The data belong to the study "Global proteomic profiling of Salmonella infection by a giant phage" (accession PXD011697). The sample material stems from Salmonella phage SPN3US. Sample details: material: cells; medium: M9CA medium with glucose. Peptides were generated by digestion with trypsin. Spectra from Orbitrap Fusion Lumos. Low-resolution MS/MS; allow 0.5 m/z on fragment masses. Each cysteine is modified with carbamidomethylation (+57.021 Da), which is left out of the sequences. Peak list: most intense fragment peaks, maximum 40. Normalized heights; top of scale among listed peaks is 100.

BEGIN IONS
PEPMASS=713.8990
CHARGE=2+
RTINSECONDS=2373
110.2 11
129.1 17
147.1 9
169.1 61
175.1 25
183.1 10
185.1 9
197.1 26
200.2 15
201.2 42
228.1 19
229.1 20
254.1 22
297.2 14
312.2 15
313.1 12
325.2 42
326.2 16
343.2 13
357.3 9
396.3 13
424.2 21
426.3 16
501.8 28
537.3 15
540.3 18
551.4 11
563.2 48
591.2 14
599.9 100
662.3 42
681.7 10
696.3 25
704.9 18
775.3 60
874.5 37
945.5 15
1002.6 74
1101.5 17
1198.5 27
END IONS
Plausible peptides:
#1 EVPVGAVLVHNHR - confident, 99%
PTMs: none
Formula: C63H103N21O17
Monoisotopic mass: 1425.7841 Da
Intensity explained: 61%
Order not shown by the fragments: E1-V2
Peak labels: 110.2 immonium H, 175.1 y1, 201.2 a2, 229.1 b2, 312.2 y2, 326.2 b3, 426.3 y3, 501.8 y9++, 551.4 y10++, 563.2 y4, 599.9 y11++, 662.3 y5, 704.9 prec-H2O++, 775.3 y6, 874.5 y7, 945.5 y8, 1002.6 y9, 1101.5 y10, 1198.5 y11